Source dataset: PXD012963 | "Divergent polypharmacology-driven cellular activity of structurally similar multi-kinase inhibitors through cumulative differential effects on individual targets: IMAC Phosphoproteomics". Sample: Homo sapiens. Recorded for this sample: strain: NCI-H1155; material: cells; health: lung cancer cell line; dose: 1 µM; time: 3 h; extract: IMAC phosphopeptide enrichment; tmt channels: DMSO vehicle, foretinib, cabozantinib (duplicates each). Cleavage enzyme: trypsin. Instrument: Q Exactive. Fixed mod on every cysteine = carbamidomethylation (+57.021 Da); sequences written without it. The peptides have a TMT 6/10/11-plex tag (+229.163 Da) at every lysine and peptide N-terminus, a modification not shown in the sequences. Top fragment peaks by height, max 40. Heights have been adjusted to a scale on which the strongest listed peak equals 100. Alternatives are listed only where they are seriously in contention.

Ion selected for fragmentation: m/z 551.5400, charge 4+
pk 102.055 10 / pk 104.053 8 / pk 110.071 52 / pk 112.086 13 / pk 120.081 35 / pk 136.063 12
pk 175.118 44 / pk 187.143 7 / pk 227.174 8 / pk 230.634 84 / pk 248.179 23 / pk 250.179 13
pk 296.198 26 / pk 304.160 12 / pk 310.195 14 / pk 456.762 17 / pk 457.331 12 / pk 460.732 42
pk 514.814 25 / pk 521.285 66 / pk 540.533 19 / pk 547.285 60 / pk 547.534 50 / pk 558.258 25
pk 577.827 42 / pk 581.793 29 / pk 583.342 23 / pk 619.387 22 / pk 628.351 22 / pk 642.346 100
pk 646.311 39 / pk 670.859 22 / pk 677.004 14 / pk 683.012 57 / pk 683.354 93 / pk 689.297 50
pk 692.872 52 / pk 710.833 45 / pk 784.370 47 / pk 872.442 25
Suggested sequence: LRHFEELETIMDRER [firm]
PTMs: only the fixed ones
Formula: C92[13C]4H156N27[15N]O29S
Precursor error: -5.0 ppm
Matched intensity: 73%
Backbone bonds with an ion: 11 of 14
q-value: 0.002
Taxon: Homo sapiens
Precursor neutral mass: 2202.131 Da
Ion assignments:
immonium E 102.055
immonium M 104.053
immonium H 110.071
immonium R-NH3 112.086
immonium F 120.081
y1 175.118
y3 2+ 230.634
b2 2+ 250.179
y2 304.160
b3-NH3 2+ 310.195
b5 2+ 456.762
y7 2+ 460.732
b6 2+ 521.285
precursor-NH3 4+ 547.285
precursor-NH3 4+ iso1 547.534
y4-NH3 558.258
b7 2+ 577.827
y9 2+ 581.793
b3-NH3 619.387
b8 2+ 642.346
y10 2+ 646.311
y5-NH3 689.297
b9 2+ 692.872
y11 2+ 710.833
y12 2+ 784.370
b12 2+ 872.442